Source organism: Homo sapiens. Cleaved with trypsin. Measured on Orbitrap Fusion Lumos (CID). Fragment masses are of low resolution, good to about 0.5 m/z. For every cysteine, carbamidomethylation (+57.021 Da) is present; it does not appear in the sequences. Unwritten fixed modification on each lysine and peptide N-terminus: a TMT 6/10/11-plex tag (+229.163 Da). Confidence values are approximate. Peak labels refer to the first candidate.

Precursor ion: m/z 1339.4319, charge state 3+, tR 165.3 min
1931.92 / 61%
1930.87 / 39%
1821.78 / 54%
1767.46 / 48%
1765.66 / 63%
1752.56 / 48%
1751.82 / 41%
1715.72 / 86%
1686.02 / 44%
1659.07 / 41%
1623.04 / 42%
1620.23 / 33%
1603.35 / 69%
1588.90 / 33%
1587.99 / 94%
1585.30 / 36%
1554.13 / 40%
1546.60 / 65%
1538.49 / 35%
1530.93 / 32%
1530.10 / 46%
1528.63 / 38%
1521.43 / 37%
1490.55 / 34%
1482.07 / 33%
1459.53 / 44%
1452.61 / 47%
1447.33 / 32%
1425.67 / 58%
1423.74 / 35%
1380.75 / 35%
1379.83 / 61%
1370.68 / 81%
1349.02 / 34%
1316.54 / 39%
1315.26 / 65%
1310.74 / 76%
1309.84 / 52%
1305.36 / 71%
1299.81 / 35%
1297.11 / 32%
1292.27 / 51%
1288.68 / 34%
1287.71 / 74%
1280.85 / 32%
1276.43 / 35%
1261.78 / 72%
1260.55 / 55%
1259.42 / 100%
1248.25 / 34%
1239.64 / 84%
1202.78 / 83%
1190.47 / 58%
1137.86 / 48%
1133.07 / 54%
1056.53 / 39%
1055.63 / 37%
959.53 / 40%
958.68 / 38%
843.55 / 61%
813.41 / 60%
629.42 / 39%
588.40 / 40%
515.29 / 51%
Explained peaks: 588.40 -> y3 +VIK, 843.55 -> y6 +AAI, 958.68 -> y7 +D, 1425.67 -> y22++, 1482.07 -> y23++ +L, 1751.82 -> y28++, 515.29 -> b3 +VAD, 629.42 -> b4 +N, 813.41 -> b6 +LA, 1309.84 -> b11, 1056.53 -> b16++, 1137.86 -> b17++ +Y, 1315.26 -> b20++ +EIL, 1530.10 -> b24++, 1623.04 -> b26++ +DA
Match: VADNLAIQLAAVTEDKYEILQSVDDAAIVIK
Match confidence: highly likely
Lower-ranked matches: none
Molecular formula: C172[13C]12H306N39[15N]3O56; Theoretical neutral mass: 4015.2701 Da; Precursor error: +0.9 ppm; Explained intensity: 22%; Backbone bonds with an ion: 13 of 30; Observed mass: 4015.274 Da